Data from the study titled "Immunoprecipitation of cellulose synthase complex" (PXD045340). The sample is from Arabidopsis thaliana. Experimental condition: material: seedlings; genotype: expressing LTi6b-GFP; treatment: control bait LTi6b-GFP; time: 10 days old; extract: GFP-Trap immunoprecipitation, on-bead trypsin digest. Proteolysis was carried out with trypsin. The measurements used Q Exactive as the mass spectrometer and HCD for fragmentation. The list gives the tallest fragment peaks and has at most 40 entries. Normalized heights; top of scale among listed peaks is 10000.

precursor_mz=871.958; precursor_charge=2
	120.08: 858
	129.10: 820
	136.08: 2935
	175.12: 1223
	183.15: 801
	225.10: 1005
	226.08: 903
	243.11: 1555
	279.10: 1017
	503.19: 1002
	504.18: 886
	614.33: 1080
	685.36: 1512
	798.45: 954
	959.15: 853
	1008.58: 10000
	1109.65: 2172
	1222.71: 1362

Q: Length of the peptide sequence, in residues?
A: Residues: 15.

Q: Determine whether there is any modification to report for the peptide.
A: No, none to report.

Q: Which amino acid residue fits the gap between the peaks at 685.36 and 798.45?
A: The spacing of 113.09 matches leucine or isoleucine (L/I), whose residue mass is 113.08.

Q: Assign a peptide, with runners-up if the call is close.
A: QNYDLTPLIAPNLDR
Confidence: high, 99%
Next best: nothing close

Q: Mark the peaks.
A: 136.08 = immonium Y; 175.12 = y1; 225.10 = b2-H2O; 226.08 = b2-NH3; 243.11 = b2; 279.10 = int(YD); 503.19 = b4-H2O; 614.33 = y5; 685.36 = y6; 798.45 = y7; 1008.58 = y9; 1222.71 = y11

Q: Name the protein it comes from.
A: Eukaryotic translation initiation factor 3 subunit E (TIF3E1, Q9C5Z3), residues 6 to 20.